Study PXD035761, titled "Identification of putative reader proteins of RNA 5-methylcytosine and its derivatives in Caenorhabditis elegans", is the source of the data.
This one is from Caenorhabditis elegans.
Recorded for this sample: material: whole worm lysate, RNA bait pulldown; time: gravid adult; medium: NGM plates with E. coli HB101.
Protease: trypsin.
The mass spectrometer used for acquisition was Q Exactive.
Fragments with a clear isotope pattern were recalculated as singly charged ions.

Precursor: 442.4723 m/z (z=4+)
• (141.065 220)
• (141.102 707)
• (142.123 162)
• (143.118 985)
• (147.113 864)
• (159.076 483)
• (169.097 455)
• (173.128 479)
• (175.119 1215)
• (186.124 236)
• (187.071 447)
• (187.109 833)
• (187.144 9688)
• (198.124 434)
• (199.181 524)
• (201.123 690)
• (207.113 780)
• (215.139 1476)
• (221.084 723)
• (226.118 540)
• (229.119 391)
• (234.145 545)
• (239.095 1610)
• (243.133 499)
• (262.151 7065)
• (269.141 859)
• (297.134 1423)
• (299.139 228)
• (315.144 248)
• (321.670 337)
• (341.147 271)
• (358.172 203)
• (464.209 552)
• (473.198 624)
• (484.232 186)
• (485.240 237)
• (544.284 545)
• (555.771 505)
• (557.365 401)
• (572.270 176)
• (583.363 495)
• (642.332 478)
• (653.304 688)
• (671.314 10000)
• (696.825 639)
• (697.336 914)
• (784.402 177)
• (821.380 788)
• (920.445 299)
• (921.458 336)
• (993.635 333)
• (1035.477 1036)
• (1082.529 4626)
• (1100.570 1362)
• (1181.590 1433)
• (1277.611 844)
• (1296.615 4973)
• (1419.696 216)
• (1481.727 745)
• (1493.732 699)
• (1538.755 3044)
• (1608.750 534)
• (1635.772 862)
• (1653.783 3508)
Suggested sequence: IDGK(cam)DVSIRFDSDSR - 60% / (cam)-IDGKDVSIRFDSDSR - 10% / IDGKD(cam)VSIRFDSDSR - 10%
Species: Caenorhabditis elegans
Peaks accounted for for the first candidate: 175.119 -> y1; 201.123 -> a2; 229.119 -> b2; 262.151 -> y2; 358.172 -> DGK(cam) internal; 464.209 -> y4; 473.198 -> DGK(cam)D internal; 1082.529 -> y9; 1181.590 -> y10; 1296.615 -> y11; 1481.727 -> y12; 1538.755 -> y13; 1635.772 -> y14-H2O; 1653.783 -> y14